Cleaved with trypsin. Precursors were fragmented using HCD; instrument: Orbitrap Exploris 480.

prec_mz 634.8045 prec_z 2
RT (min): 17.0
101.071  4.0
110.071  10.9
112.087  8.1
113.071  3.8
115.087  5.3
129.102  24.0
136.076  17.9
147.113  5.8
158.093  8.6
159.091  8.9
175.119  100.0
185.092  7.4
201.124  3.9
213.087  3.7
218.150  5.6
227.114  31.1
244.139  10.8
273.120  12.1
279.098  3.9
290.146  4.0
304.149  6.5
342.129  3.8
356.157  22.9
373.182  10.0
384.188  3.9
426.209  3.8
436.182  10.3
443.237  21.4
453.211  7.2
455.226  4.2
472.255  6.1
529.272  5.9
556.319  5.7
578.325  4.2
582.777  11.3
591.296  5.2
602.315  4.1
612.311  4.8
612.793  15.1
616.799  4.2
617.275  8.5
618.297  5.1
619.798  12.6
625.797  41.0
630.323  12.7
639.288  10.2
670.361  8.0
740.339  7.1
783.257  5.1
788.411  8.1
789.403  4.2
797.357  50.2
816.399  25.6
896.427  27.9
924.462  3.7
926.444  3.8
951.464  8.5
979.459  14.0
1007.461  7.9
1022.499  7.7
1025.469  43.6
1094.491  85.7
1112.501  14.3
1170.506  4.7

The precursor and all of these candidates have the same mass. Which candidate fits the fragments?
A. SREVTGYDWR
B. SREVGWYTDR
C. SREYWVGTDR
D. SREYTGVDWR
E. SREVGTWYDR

Select E (SREVGTWYDR). Matched b and y ions stand at 11 for A, 13 for B, 9 for C, 7 for D and 17 for E.

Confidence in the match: confident, 99%
Peaks accounted for:
112.087 Imm-R-NH3
136.076 Imm-Y
158.093 y1-NH3
159.091 Imm-W
175.119 y1
227.114 b2-NH3
244.139 b2
273.120 y2-NH3
279.098 YD internal
290.146 y2
356.157 b3-NH3
373.182 b3
436.182 y3-NH3
453.211 y3
455.226 b4-NH3
472.255 b4
529.272 b5
582.777 y9-NH3(2+)
591.296 y9(2+)
612.311 b6-H2O
625.797 precursor-H2O(2+)
630.323 b6
639.288 y4
740.339 y5
797.357 y6
816.399 b7
896.427 y7
951.464 a8
979.459 b8
1007.461 y8-H2O
1025.469 y8
1094.491 b9